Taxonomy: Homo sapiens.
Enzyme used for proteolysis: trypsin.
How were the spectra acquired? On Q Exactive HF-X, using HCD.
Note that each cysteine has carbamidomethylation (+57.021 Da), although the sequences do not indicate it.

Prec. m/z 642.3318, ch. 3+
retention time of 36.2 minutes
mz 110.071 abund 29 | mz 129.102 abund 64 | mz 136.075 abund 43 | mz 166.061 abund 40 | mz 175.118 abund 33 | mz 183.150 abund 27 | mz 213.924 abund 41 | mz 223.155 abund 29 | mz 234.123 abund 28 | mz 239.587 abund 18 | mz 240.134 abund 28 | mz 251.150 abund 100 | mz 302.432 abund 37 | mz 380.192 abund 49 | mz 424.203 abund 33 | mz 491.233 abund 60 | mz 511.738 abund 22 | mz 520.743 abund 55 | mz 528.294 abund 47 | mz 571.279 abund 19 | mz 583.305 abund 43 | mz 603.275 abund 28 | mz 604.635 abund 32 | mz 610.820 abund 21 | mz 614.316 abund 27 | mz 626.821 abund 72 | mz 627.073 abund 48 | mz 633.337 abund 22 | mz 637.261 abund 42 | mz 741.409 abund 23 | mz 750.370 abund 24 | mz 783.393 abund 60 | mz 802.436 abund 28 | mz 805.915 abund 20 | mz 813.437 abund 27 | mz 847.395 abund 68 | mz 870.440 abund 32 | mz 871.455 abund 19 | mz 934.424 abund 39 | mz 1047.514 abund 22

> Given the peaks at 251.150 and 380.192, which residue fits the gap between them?
The difference is 129.042, which corresponds to glutamate (E), residue mass 129.043.

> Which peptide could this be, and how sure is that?
LHELQEKLSPLGEEM(ox)R, probability 0.99

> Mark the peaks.
  110.071 imm(H)
  175.118 y1
  223.155 a2
  251.150 b2
  380.192 b3
  424.203 y7++
  604.635 y15+++
  637.261 y5
  750.370 b6
  783.393 y7-CH4SO
  847.395 y7
  934.424 y8
  1047.514 y9